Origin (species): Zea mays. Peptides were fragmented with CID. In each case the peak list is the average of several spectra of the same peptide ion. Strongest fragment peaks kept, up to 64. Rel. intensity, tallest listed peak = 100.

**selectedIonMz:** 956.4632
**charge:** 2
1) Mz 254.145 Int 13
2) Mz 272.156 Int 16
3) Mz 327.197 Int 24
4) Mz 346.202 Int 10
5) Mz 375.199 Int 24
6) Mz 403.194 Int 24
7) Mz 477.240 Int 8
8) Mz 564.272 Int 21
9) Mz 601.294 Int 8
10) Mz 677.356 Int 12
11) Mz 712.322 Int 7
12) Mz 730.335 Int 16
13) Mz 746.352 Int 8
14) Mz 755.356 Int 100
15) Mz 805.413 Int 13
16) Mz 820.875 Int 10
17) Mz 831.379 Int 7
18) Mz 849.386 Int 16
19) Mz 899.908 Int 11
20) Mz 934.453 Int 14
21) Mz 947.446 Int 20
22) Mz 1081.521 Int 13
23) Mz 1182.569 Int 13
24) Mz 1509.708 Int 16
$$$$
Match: LTGMPTETFEQISMAAGK (secure)
Calculated mass: 1910.9118 Da | Explained intensity: 94% | Order not shown by the fragments: P5-T6, A15-K18
Ions assigned: 755.36: y14^2; 403.19: b4; 375.20: a4; 564.27: y6; 947.45: parent-18^2; 272.16: b3; 1509.71: y14; 849.39: y16^2; 730.34: b7; 934.45: y9; 254.15: b3-18; 1081.52: y10; 805.41: y8; 1182.57: y11; 677.36: y7; 899.91: y17^2; 346.20: y4; 820.88: y15^2; 601.29: b6; 477.24: y5; 746.35: y14-18^2; 831.38: b8; 712.32: b7-18